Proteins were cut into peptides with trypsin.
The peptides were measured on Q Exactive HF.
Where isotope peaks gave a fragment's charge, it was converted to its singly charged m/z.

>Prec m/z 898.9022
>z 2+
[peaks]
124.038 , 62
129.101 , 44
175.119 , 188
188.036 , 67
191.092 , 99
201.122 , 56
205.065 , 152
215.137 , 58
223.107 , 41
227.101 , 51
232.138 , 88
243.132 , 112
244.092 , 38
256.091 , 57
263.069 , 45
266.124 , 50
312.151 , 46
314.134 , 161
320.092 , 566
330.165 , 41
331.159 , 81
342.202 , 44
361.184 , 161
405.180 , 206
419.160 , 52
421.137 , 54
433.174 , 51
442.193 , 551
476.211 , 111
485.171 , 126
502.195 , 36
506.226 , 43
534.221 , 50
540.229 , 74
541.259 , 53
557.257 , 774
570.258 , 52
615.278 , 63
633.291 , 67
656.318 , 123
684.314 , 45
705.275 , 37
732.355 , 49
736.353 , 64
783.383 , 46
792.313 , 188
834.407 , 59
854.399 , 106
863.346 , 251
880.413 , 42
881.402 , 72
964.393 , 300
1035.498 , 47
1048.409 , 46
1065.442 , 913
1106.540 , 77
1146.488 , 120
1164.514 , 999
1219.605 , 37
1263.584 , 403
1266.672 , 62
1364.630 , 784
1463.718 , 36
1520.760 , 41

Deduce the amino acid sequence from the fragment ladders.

The precursor at m/z 898.9022, charge 2+, has a neutral mass of 1795.790 Da.

y ladder as read from the C-terminus, with water plus a proton (19.018) as the base:
y1 175.119: +156.101 = R
y2 232.138: +57.019 = G
y3 361.184: +129.046 = E
y4 476.211: +115.027 = D
y6 705.275: +229.064 = a mass that would fit D + N
y7 792.313: +87.038 = S
y8 863.346: +71.033 = A
y9 964.393: +101.047 = T
y10 1065.442: +101.049 = T
y11 1164.514: +99.072 = V
y12 1263.584: +99.070 = V
y13 1364.630: +101.046 = T
Taking the last y ion from MH+ leaves 432.17 = a gap, not read here

b series, reading in from the N-terminus, initial value a proton (1.007):
b2 205.065: +204.058 = a mass that would fit G + M(+15.99)
b3 320.092: +115.027 = D
b4 433.174: +113.082 = L/I
b5 534.221: +101.047 = T
b6 633.291: +99.070 = V
b7 732.355: +99.064 = V

The steps fix [204.058 Da]DLTVVTTAS[229.064 Da]DEGR, where a mass stands for residues that they leave open. I and L are not distinguished.

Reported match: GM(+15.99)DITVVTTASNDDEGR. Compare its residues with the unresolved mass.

204.058 Da is GM(+15.99), whose residues add up to 204.057.
229.064 Da is ND, whose residues add up to 229.070.
The peptide's calculated mass is 1795.789 Da.

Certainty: 0.99
Peaks accounted for:
y1 175.119
internal TV 201.122
b2 205.065
internal IT 215.137
y2 232.138
b3-64 256.091
internal M(+15.99)D 263.069
b3 320.092
internal DIT 330.165
y3 361.184
a4 405.180
b4 433.174
y4 476.211
a5 506.226
b5 534.221
b6-18 615.278
b6 633.291
y6 705.275
b7 732.355
y7 792.313
y8 863.346
y9 964.393
y10-17 1048.409
y10 1065.442
y11-18 1146.488
y11 1164.514
y12 1263.584
y13 1364.630